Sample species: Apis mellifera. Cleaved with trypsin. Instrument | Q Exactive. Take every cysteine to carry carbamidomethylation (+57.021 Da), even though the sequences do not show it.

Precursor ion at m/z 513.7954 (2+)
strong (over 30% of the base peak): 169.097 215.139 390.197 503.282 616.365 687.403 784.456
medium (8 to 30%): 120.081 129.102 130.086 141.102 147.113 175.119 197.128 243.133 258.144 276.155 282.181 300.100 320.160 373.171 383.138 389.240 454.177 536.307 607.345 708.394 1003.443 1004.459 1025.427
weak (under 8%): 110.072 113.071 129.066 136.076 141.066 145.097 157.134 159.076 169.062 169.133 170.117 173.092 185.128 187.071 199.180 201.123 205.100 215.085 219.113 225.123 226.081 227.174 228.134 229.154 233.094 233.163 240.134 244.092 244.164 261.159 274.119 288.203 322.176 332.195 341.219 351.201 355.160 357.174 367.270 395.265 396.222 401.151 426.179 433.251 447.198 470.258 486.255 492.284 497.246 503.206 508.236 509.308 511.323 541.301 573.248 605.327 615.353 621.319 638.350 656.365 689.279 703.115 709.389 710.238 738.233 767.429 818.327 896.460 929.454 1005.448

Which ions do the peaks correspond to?
129.102 -> y1-H2O | 130.086 -> y1-NH3 | 141.102 -> int(PA-CO) | 147.113 -> y1 | 157.134 -> int(AL-CO) | 169.097 -> int(PA) | 185.128 -> int(AL) | 199.180 -> int(LI-CO) | 215.139 -> a2 | 225.123 -> b2-H2O | 226.081 -> int(NE-H2O) | 227.174 -> int(LI) | 228.134 -> int(IN) | 243.133 -> b2 | 244.092 -> int(NE) | 258.144 -> y2-H2O | 276.155 -> y2 | 282.181 -> int(LPA) | 322.176 -> b3-H2O | 341.219 -> int(LIN) | 357.174 -> int(INE) | 373.171 -> y3-NH3 | 390.197 -> y3 | 395.265 -> int(LPAL) | 470.258 -> int(LINE) | 486.255 -> y4-NH3 | 503.282 -> y4 | 509.308 -> int(PALIN) | 616.365 -> y5 | 638.350 -> int(PALINE) | 687.403 -> y6 | 767.429 -> y7-NH3 | 784.456 -> y7

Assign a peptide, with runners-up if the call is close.
ELPALINEK
ID confidence: very high